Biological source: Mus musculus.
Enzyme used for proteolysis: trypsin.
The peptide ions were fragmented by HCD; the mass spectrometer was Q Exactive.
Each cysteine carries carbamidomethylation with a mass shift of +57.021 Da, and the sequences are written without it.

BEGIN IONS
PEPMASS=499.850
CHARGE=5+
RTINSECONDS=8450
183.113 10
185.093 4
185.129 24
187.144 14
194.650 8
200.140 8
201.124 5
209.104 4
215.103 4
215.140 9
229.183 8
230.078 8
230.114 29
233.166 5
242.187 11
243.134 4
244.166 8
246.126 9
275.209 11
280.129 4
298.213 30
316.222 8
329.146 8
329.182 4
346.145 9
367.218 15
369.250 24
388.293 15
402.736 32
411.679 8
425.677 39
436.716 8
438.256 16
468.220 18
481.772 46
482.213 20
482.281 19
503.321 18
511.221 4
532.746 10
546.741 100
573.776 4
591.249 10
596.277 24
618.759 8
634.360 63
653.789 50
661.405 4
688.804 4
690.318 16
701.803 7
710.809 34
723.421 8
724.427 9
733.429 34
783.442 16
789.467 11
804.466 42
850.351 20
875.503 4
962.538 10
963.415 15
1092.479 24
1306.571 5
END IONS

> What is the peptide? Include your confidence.
AGGMHHVCIEVDNISAAVMDLKK
Probability: 99%

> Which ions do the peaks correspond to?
{"b(10)^2": 546.741, "y(5)": 634.360, "b(12)^2": 653.789, "y(9)^2": 481.772, "y(7)": 804.466, "b(8)^2": 425.677, "y(6)": 733.429, "b(13)^2": 710.809, "y(7)^2": 402.736, "internal-SAA": 230.114, "b(11)^2": 596.277, "b(10)": 1092.479, "b(8)": 850.351, "y(4)": 503.321, "y(8)^2": 438.256, "b(7)": 690.318, "y(3)": 388.293, "y(6)^2": 367.218, "internal-LK": 242.187, "y(2)": 275.209, "internal-IS-H2O": 183.113, "b(6)": 591.249, "y(9)": 962.538, "internal-IE-CO": 215.140, "internal-VMD": 346.145, "internal-DN": 230.078, "y(3)^2": 194.650, "internal-VDN": 329.146, "b(13)-H2O^2": 701.803, "internal-IS": 201.124, "b(12)": 1306.571, "y(8)": 875.503, "internal-VD": 215.103, "internal-SAAV": 329.182, "internal-IE": 243.134}